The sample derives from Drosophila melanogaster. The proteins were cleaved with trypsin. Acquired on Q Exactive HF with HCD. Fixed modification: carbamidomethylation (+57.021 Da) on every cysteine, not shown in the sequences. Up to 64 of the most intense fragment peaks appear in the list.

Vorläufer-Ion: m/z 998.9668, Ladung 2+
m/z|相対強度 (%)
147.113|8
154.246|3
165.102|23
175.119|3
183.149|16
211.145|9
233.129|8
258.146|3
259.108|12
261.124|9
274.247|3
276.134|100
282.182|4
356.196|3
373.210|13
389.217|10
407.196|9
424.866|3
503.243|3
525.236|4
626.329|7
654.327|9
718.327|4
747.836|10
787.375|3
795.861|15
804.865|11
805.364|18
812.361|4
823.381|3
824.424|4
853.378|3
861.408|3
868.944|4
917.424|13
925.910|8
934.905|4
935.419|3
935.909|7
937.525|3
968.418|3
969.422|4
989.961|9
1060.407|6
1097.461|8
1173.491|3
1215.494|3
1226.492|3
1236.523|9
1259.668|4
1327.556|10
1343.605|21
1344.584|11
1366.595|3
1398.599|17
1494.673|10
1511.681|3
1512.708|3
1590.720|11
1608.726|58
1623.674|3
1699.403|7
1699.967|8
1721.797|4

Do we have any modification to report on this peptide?
None.

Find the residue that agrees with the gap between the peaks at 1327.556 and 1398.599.
The difference is 71.043, which corresponds to alanine (A), residue mass 71.037.

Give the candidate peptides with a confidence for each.
FQIPIATEEYSSEEPEK 90%

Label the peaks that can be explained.
* 147.113 = y1 +K
* 373.210 = y3 +PE
* 718.327 = y6 +SEE
* 805.364 = y7 +S
* 968.418 = y8 +Y
* 1097.461 = y9 +E
* 1226.492 = y10 +E
* 1327.556 = y11 +T
* 1398.599 = y12 +A
* 1511.681 = y13 +I
* 1608.726 = y14 +P
* 804.865 = y14 2+
* 861.408 = y15 2+ +I
* 276.134 = b2 +FQ
* 389.217 = b3 +I
* 1721.797 = b15
* 258.146 = y2-H2O
* 747.836 = y13-NH3 2+
* 1590.720 = y14-H2O
* 795.861 = y14-H2O 2+
* 259.108 = b2-NH3
* 989.961 = precursor-H2O 2+
* 183.149 = int IP-CO
* 211.145 = int IP
* 282.182 = int PIA
* 969.422 = y8 iso1

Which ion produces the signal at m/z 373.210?
That peak, m/z 373.210, is y3: the last 3 residues (PEK), charge 1+.

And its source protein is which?
LD12396p (CG5515, Q95RT3), residues 35 to 51 (not unique: other genes encoding it, 1).

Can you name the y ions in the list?
y1, y3, y6, y7, y8, y9, y10, y11, y12, y13, y14 and y15.